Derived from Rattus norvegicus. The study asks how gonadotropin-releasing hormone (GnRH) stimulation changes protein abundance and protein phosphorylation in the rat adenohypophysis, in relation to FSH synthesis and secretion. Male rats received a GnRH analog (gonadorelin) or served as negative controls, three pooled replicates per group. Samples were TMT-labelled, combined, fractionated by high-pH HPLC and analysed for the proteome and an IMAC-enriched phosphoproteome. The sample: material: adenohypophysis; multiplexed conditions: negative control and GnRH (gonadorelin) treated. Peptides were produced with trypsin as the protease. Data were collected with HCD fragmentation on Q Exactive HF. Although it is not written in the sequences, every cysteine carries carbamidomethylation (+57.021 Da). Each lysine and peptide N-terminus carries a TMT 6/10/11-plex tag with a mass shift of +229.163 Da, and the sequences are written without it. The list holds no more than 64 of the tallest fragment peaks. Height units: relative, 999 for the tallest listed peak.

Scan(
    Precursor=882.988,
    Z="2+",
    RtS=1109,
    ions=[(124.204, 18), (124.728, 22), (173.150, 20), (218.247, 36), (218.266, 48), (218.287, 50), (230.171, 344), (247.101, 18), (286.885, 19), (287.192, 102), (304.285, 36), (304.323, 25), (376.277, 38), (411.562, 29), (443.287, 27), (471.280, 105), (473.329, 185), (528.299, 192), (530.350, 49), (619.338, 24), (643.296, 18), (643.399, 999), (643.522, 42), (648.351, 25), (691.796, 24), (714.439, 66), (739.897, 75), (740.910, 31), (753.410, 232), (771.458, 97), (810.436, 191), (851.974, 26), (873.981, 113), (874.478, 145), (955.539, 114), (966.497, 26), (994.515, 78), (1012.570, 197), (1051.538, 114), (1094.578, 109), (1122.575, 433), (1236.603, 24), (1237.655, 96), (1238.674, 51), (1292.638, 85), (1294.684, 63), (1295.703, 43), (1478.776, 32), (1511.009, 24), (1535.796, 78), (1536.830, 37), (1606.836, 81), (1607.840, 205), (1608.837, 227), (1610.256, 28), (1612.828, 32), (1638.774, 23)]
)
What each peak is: 376.28 = y1+ +K, 473.33 = y2+ +P, 530.35 = y3+ +G, 643.40 = y4+ +P(ox), 714.44 = y5+ +A, 771.46 = y6+ +G, 955.54 = y8+ +PS, 1012.57 = y9+ +G, 1237.66 = y11+ +PQ, 619.34 = y11++, 1294.68 = y12+ +G, 1478.78 = y14+ +PS, 739.90 = y14++, 287.19 = b1+ +G, 471.28 = b3+ +PS, 528.30 = b4+ +G, 753.41 = b6+ +PQ, 810.44 = b7+ +G, 994.52 = b9+ +PS, 1051.54 = b10+ +G, 1122.58 = b11+ +A, 1292.64 = b13+ +P(ox)G, 443.29 = a3+, 1094.58 = a11+, 873.98 = p-H2O++, 874.48 = p-NH3++, 230.17 = cleaved tag
Peptide candidates: {"GPSGPQGPSGAP(ox)GPK": "90%"}
Modifications: oxidation on P12; Chemical formula: C71[13C]8H127N19[15N]2O24; Matched intensity: 76%; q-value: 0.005; From protein: Collagen alpha-1(I) chain (Col1a1, P02454); Protein positions: 405-419; Organism: Rattus norvegicus; Neutral mass: 1763.961 Da; Residues the ladder does not order: P2-S3, P5-Q6, P8-S9